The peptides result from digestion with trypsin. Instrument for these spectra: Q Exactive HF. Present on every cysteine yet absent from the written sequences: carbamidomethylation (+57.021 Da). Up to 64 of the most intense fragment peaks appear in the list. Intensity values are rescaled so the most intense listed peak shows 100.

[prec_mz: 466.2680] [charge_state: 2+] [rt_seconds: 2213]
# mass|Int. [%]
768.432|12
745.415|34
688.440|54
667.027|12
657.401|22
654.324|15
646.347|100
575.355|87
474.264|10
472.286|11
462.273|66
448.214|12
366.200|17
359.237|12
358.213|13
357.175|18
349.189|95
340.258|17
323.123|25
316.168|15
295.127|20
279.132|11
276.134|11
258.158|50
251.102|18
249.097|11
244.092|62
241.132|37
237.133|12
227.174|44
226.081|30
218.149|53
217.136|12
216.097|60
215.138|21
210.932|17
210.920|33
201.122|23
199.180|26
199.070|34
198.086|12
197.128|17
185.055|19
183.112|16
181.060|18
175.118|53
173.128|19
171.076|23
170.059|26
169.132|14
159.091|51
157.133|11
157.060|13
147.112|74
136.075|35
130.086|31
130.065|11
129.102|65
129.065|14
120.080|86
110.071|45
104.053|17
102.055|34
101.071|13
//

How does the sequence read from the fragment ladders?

The neutral mass is 930.521 Da for the 2+ precursor at m/z 466.2680.

From a start of water plus a proton (19.018), the y ions read from the C-terminal end:
y1 147.112: +128.094 = K
y2 218.149: +71.037 = A
y3 349.189: +131.040 = M
y4 462.273: +113.084 = L/I
y5 575.355: +113.082 = L/I
y6 688.440: +113.085 = L/I
End of the y ladder to MH+: 243.09 = tentatively D + Q, or E + N, or G + W, order unknown

Beginning at a proton (1.007), read the b ions from the N-terminus:
b2 244.092: +243.085 = tentatively D + Q, or E + N, or G + W, order unknown
b3 357.175: +113.083 = L/I

Combined: (243.085 Da)LLLMAK. These steps give only the mass of each gap. I and L are not distinguished.

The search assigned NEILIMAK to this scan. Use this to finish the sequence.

243.085 = NE (calculated 243.086)
Its calculated mass is 930.521 Da, and the precursor gives 930.521.

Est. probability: 0.99
Matched peaks: 102.055 imm E, 104.053 imm M, 129.102 y1-H2O, 130.086 y1-NH3, 147.112 y1, 201.122 y2-NH3, 216.097 a2, 218.149 y2, 226.081 b2-H2O, 244.092 b2, 316.168 int. IMA, 340.258 int. ILI, 349.189 y3, 357.175 b3, 358.213 int. LIM, 462.273 y4, 575.355 y5, 688.440 y6